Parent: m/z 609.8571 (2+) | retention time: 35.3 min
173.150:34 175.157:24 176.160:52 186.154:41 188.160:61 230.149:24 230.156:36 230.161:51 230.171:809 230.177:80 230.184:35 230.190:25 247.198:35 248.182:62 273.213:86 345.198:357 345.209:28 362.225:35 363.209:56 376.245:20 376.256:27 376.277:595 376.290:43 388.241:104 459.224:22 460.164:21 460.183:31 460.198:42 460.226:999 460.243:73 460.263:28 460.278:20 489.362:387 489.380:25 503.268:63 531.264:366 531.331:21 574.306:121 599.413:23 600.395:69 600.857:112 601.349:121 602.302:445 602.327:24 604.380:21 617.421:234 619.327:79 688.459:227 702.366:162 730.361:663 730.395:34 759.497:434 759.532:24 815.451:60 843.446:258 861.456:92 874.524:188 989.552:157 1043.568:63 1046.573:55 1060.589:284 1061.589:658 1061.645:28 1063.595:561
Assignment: [TMT6plex]-DDAAQLK[TMT6plex]
Confidence: 99%
Close rivals: n/a
Mods: a TMT 6/10/11-plex tag on the N-terminus and a TMT 6/10/11-plex tag on K7
Formula: C47[13C]8H93N11[15N]2O17
Monoisotopic mass: 1217.7021 Da
Error: -2.0 ppm
Matched intensity: 67%
Backbone bonds with an ion: 6 of 6
Taxon: Drosophila melanogaster
Measured neutral mass: 1217.700 Da
Stretches of unproven order: none
Assignments: 230.171 is intact tag, 345.198 is b1, 376.277 is y1, 460.226 is b2, 489.362 is y2, 503.268 is a3, 531.264 is b3, 574.306 is a4, 599.413 is y3-18, 600.395 is y3-17, 600.857 is precursor-18(2+), 601.349 is precursor-17(2+), 602.302 is b4, 617.421 is y3, 688.459 is y4, 702.366 is a5, 730.361 is b5, 759.497 is y5, 815.451 is a6, 843.446 is b6, 874.524 is y6

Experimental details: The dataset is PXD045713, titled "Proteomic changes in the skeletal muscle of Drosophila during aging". The sample derives from Drosophila melanogaster. Sample details: run type: fraction series; strain: w1118; material: thorax (skeletal muscle), male; mixed conditions: age 1 week and 8 weeks; fraction: 3. Protein cleavage by trypsin. Spectra were acquired by HCD fragmentation; the instrument was Orbitrap Fusion.